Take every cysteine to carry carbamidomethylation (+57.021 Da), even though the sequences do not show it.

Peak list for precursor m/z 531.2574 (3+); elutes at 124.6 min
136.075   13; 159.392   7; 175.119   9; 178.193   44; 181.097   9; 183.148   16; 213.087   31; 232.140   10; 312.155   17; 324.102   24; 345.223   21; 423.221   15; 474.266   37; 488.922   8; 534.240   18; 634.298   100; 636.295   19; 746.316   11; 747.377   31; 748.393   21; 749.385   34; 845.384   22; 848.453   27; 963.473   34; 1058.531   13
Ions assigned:
- y5, 634.298
- y4, 474.266
- internal PD, 213.087
- y6, 747.377
- b2, 324.102
- b7, 845.384
- y3, 345.223
- b4, 534.240
- internal PDV, 312.155
- internal PIPD, 423.221
- imm Y, 136.075
- y9, 1058.531
- b6, 746.316
- y2, 232.140
- y1, 175.119
Top hit: YCPIPDVLCELGR
Estimated probability: 99%
Elemental formula: C69H110N18O21S2 | Cleavages seen: 9 of 12 | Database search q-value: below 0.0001 | Observed mass: 1590.750 Da | Residues whose order the peaks leave open: Y1-C2, P3-I4, P5-D6

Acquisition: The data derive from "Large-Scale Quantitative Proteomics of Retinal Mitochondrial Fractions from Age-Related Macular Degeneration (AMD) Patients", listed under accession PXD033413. The sample comes from Homo sapiens. Recorded for this sample: material: retinal pigment epithelium, organelle-enriched fraction; clinical group: no AMD (Minnesota Grading System stage 1). Proteins were digested with trypsin. Tandem mass spectra were obtained on Orbitrap Fusion Lumos.